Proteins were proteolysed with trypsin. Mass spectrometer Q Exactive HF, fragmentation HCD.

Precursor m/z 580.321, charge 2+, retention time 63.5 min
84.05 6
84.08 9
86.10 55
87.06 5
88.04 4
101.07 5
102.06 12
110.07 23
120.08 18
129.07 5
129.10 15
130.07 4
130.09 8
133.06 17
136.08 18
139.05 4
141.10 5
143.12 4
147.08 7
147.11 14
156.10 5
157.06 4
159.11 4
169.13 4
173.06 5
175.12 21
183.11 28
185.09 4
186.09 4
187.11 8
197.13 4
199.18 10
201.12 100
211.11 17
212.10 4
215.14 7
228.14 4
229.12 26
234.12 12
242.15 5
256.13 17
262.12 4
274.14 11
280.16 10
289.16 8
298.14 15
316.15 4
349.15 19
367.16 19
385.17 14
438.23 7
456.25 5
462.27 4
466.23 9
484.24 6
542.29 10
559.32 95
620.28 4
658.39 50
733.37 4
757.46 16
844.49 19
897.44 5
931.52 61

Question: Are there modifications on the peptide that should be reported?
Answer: None to report.

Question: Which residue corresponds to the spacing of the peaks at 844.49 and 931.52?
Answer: The gap amounts to 87.03; the matching residue is serine (S) at residue mass 87.03.

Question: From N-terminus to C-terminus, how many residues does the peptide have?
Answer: Its length is 11 residues.

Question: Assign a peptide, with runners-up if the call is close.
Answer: EVSSVVPSTVR
P(correct): 99%
Alternatives: -

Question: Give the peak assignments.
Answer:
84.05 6 E-H2O immonium
84.08 9 unknown
86.10 55 unknown
87.06 5 unknown
88.04 4 unknown
101.07 5 unknown
102.06 12 a1
110.07 23 unknown
120.08 18 unknown
129.07 5 unknown
129.10 15 unknown
130.07 4 unknown
130.09 8 unknown
133.06 17 unknown
136.08 18 unknown
139.05 4 unknown
141.10 5 unknown
143.12 4 unknown
147.08 7 unknown
147.11 14 unknown
156.10 5 unknown
157.06 4 unknown
159.11 4 int(VS-CO)
169.13 4 int(VP-CO)
173.06 5 unknown
175.12 21 y1
183.11 28 unknown
185.09 4 int(PS)
186.09 4 unknown
187.11 8 int(VS)
197.13 4 int(VP)
199.18 10 unknown
201.12 100 a2
211.11 17 b2-H2O
212.10 4 unknown
215.14 7 unknown
228.14 4 unknown
229.12 26 b2
234.12 12 unknown
242.15 5 unknown
256.13 17 int(VSS-H2O)
262.12 4 unknown
274.14 11 int(VSS)
280.16 10 y5++
289.16 8 unknown
298.14 15 b3-H2O
316.15 4 b3
349.15 19 unknown
367.16 19 unknown
385.17 14 b4-H2O
438.23 7 unknown
456.25 5 unknown
462.27 4 y4
466.23 9 unknown
484.24 6 b5-H2O
542.29 10 y5-NH3
559.32 95 y5
620.28 4 unknown
658.39 50 y6
733.37 4 unknown
757.46 16 y7
844.49 19 y8
897.44 5 unknown
931.52 61 y9

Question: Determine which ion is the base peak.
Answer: m/z 201.12 is a2: the first 2 residues (EV), charge 1+, minus CO.

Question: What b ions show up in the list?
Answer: b2 and b3.

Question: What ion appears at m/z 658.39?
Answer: The ion y6 gives the peak at m/z 658.39; it corresponds to the last 6 residues (VPSTVR), charge 1+.

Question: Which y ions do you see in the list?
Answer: y1, y4, y5, y6, y7, y8 and y9.